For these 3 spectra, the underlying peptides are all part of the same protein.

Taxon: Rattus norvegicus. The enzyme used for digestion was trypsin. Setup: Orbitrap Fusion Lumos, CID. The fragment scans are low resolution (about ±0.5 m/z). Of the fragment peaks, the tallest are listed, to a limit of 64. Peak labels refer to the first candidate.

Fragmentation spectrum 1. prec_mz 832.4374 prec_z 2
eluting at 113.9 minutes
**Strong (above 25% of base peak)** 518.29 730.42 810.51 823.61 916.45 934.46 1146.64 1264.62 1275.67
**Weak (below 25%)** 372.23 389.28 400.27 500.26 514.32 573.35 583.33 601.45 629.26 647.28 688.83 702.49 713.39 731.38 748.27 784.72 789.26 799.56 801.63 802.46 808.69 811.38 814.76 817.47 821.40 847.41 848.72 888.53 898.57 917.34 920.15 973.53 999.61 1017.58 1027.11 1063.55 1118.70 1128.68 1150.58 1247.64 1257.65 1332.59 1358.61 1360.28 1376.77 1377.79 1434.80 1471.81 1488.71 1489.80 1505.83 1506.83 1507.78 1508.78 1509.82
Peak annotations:
y_3: 389.28
y_4: 518.29
y_5: 647.28
y_6: 748.27
y_7: 847.41
y_8: 934.46
y_9: 1063.55
y_10: 1150.58
y_11: 1264.62
b_2: 400.27
b_3: 514.32
b_4: 601.45
b_5: 730.42
b_6: 817.47
b_7: 916.45
b_8: 1017.58
b_9: 1146.64
b_10: 1275.67
b_11: 1376.77
b_12: 1489.80
y_4-H2O: 500.26
y_5-H2O: 629.26
b_4-H2O: 583.33
b_5-NH3: 713.39
b_6-H2O: 799.56
b_7-H2O: 898.57
b_8-H2O: 999.61
b_9-H2O: 1128.68
b_10-H2O: 1257.65
b_11-H2O: 1358.61
b_12-H2O: 1471.81
a_4: 573.35
a_5: 702.49
a_7: 888.53
a_9: 1118.70
a_2 or y_3-NH3: 372.23
parent-H2O²⁺: 823.61
b_7 13C: 917.34
Best match: [TMT6plex]-GLNSESVTEETLR
Match confidence: firm

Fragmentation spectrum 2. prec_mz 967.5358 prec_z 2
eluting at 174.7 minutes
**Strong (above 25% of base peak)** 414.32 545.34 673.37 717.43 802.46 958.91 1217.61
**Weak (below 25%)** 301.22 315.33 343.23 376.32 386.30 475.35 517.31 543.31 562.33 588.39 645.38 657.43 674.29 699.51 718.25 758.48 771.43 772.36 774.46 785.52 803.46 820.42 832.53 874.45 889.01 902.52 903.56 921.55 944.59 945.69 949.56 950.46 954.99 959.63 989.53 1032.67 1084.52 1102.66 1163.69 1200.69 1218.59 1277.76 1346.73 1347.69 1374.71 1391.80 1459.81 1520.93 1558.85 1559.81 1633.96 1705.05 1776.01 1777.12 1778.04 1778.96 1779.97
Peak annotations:
y_1: 376.32
y_2: 475.35
y_3: 588.39
y_4: 717.43
y_5: 832.53
y_6: 945.69
y_7: 1032.67
y_7²⁺: 517.31
y_8: 1163.69
y_9: 1277.76
y_10: 1391.80
y_11: 1520.93
y_12: 1633.96
b_1: 301.22
b_2: 414.32
b_3: 543.31
b_4: 657.43
b_5: 771.43
b_6: 902.52
b_7: 989.53
b_8: 1102.66
b_9: 1217.61
b_10: 1346.73
b_11: 1459.81
b_12: 1558.85
y_4-H2O: 699.51
y_10-NH3: 1374.71
b_8-H2O: 1084.52
b_9-NH3: 1200.69
a_2: 386.30
a_6: 874.45
parent-H2O²⁺: 958.91
y_4 13C: 718.25
b_5 13C: 772.36
b_6 13C: 903.56
b_9 13C: 1218.59
b_10 13C: 1347.69
b_12 13C: 1559.81
Best match: [TMT6plex]-ALENNMSLDEIVK[TMT6plex]
Match confidence: firm

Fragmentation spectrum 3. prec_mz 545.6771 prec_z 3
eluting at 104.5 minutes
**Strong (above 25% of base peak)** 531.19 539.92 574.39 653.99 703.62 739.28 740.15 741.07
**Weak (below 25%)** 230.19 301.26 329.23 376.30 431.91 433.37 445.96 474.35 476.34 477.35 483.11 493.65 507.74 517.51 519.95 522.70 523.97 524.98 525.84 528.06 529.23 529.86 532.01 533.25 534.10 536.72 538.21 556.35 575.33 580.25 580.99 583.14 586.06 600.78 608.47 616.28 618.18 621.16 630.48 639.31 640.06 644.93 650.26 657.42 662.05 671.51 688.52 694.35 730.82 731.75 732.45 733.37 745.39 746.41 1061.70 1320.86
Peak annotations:
y_1: 376.30
y_3: 574.39
y_4: 688.52
y_5: 745.39
y_8²⁺: 653.99
b_1: 329.23
b_2: 476.34
b_4²⁺: 445.96
b_5²⁺: 474.35
b_6: 1061.70
b_6²⁺: 531.19
b_8²⁺: 630.48
y_3-H2O: 556.35
a_1: 301.26
y_7²⁺ or b_7²⁺: 580.25
parent-H2O³⁺: 539.92
y_3 13C: 575.33
y_5 13C: 746.41
Best match: [TMT6plex]-VFGK[TMT6plex]GNPTK[TMT6plex]
Match confidence: firm

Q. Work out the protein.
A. Carbamoyl-phosphate synthase [ammonia], mitochondrial (Cps1, P07756).

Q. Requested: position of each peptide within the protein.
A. VFGKGNPTK (211-219), ALENNMSLDEIVK (857-869), GLNSESVTEETLR (893-905).

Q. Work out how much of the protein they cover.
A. They account for 35 of the protein's 1500 residues (2%).